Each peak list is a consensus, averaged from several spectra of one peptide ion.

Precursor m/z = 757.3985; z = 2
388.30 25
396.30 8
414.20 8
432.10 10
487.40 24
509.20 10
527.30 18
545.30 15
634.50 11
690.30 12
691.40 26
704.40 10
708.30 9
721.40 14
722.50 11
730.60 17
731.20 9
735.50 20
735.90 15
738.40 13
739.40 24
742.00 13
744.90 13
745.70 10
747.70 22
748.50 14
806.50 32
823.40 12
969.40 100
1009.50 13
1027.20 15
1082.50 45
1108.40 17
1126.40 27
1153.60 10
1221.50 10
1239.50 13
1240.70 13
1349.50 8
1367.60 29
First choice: SSVSAIYDGFVLQK (99%)
Modifications: none; Calculated monoisotopic mass: 1512.7824 Da; Intensity explained: 67%; Cleavages seen: 11 of 13; Source protein: Actin-related protein 4 (alp5, Q9P7X7); Residues the ladder does not order: S1-V3
Matched peaks: 969.40 y8, 1082.50 y9, 806.50 y7, 1367.60 b13, 1126.40 b11, 691.40 y6, 388.30 y3, 487.40 y4, 527.30 b6-H2O, 1108.40 b11-H2O, 545.30 b6, 1240.70 y11, 1239.50 b12, 1009.50 b10-H2O, 823.40 b8, 690.30 b7-H2O, 634.50 y5, 1153.60 y10, 1221.50 b12-H2O, 432.10 b5, 708.30 b7, 414.20 b5-H2O, 1349.50 b13-H2O

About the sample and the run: Sample origin: Schizosaccharomyces pombe. Note that fragmentation was by CID. Expect fragment mass errors of up to 0.5 m/z.